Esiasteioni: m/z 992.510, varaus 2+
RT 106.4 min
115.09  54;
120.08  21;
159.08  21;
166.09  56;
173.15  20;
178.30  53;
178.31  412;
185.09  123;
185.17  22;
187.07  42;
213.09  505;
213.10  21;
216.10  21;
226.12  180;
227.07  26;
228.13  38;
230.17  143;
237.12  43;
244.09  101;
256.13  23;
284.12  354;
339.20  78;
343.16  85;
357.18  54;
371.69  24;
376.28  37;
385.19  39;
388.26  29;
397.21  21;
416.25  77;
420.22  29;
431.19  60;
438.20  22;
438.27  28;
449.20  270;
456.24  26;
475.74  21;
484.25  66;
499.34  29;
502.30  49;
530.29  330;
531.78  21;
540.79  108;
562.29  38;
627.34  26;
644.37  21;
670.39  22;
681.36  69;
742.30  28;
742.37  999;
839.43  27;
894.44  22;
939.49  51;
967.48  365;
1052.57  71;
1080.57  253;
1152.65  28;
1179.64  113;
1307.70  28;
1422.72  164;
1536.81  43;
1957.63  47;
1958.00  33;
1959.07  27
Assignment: [TMT6plex]-WNPDPQLVQDLPDAF
Reliability: 99%
Modified residues: a TMT 6/10/11-plex tag on the N-terminus; Chemical formula: C89[13C]4H135N20[15N]O27; Calculated monoisotopic mass: 1982.9941 Da; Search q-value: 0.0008
Peak labels:
115.09  54 none;
120.08  21 F immonium;
159.08  21 int DA-CO;
166.09  56 y1;
173.15  20 none;
178.30  53 none;
178.31  412 none;
185.09  123 int PD-CO;
185.17  22 none;
187.07  42 int DA;
213.09  505 int PD;
213.10  21 none;
216.10  21 int QD-CO;
226.12  180 int PQ;
227.07  26 none;
228.13  38 int VQ;
230.17  143 tag ion;
237.12  43 y2;
244.09  101 int QD;
256.13  23 none;
284.12  354 int PDA;
339.20  78 int PQL;
343.16  85 int VQD;
357.18  54 int QDL;
371.69  24 none;
376.28  37 none;
385.19  39 none;
388.26  29 a1;
397.21  21 int LPDA;
416.25  77 b1;
420.22  29 none;
431.19  60 y4-H2O;
438.20  22 int PDPQ;
438.27  28 int PQLV;
449.20  270 y4;
456.24  26 int LVQD;
475.74  21 none;
484.25  66 none;
499.34  29 none;
502.30  49 a2;
530.29  330 b2;
531.78  21 none;
540.79  108 none;
562.29  38 y5;
627.34  26 b3;
644.37  21 none;
670.39  22 none;
681.36  69 int PQLVQD;
742.30  28 none;
742.37  999 b4;
839.43  27 b5;
894.44  22 none;
939.49  51 a6;
967.48  365 b6;
1052.57  71 a7;
1080.57  253 b7;
1152.65  28 none;
1179.64  113 b8;
1307.70  28 b9;
1422.72  164 b10;
1536.81  43 none;
1957.63  47 none;
1958.00  33 none;
1959.07  27 none

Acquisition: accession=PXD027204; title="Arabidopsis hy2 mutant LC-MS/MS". Sample species: Arabidopsis thaliana. enzyme=trypsin. Instrument: Orbitrap Fusion Lumos; fragmentation: HCD.